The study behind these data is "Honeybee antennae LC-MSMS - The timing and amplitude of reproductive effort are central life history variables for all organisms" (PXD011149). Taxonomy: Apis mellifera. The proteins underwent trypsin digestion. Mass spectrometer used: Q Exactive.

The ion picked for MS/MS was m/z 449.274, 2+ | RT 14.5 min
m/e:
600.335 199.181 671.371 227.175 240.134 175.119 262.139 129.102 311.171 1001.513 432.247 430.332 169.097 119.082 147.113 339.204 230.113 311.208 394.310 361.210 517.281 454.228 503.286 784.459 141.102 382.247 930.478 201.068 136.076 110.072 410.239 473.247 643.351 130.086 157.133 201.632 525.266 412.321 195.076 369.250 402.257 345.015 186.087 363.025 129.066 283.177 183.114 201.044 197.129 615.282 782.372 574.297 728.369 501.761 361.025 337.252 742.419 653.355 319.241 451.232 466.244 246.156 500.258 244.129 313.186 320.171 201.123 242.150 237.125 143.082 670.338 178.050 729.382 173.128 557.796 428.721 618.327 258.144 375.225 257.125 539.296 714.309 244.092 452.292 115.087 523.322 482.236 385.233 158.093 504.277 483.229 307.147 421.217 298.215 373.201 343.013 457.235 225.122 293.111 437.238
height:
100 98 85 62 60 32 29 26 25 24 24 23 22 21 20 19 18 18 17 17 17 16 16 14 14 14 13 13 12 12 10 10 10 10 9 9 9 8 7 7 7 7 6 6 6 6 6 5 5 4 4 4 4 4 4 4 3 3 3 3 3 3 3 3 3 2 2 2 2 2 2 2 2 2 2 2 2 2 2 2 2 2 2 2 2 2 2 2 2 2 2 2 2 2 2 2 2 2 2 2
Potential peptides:
* ILAPAAVDK (prob. 99%)
Mods: none
Chemical formula: C41H72N10O12
Calculated monoisotopic mass: 896.5331 Da
Explained intensity: 58%
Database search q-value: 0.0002
Protein match: Myosin heavy chain, muscle isoform X13 (LOC409843, A0A7M7IMM0)
Residues: 729-737
Neutral mass: 896.533 Da
Order not fixed by the main ion series: none
Labelled peaks: 600.335 (y6) | 199.181 (a2) | 671.371 (y7) | 227.175 (b2) | 240.134 (int APA) | 262.139 (y2) | 129.102 (y1-H2O) | 311.171 (int APAA) | 432.247 (y4) | 169.097 (int AP) | 147.113 (y1) | 339.204 (int PAAV) | 361.210 (y3) | 454.228 (int PAAVD) | 503.286 (y5) | 784.459 (y8) | 141.102 (int AP-CO) | 130.086 (y1-NH3) | 653.355 (y7-H2O) | 244.129 (y2-H2O) | 242.150 (int AAV) | 143.082 (int AA) | 115.087 (int AA-CO) | 298.215 (b3)